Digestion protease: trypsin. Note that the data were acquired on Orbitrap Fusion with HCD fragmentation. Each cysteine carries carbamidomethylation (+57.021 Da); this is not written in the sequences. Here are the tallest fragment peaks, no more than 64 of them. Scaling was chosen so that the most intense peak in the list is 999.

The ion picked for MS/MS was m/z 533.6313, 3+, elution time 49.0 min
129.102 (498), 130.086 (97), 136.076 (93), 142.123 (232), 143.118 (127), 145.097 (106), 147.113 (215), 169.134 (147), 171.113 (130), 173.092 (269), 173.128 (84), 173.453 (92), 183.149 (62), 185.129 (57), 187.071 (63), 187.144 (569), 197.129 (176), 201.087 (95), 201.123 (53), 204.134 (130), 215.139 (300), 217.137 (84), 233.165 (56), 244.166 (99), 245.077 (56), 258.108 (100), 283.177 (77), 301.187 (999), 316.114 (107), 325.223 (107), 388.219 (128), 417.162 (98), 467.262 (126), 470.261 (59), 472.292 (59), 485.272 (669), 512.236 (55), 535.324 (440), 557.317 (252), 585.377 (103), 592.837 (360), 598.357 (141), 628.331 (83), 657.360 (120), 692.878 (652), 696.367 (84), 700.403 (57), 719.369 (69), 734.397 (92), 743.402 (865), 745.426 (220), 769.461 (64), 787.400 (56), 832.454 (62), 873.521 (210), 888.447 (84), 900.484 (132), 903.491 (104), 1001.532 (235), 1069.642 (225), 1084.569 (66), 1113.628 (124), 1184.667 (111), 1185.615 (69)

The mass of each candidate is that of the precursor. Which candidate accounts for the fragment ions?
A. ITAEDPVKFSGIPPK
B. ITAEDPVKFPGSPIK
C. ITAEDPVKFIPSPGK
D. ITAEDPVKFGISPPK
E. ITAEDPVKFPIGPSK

Choice C, ITAEDPVKFIPSPGK.

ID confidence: very high
Annotated peaks: y3 301.187; y14++ 743.402; y5 485.272; y13++ 692.878; a2 187.144; y1-H2O 129.102; y10++ 535.324; y11++ 592.837; b2 215.139; internal TA 173.092; b9 1001.532; y10 1069.642; y7 745.426; y1 147.113; y8 873.521; b2-H2O 197.129; y6 598.357; y2 204.134; y4 388.219; y5-H2O 467.262; y12++ 657.360; y11 1184.667; internal AED 316.114; internal PVK 325.223; internal TA-CO 145.097; internal PVKFI 585.377; internal TAED 417.162; y1-NH3 130.086; internal AE 201.087; y14-H2O++ 734.397; y3-H2O 283.177; internal PVKF 472.292; internal ED 245.077; b5-H2O 512.236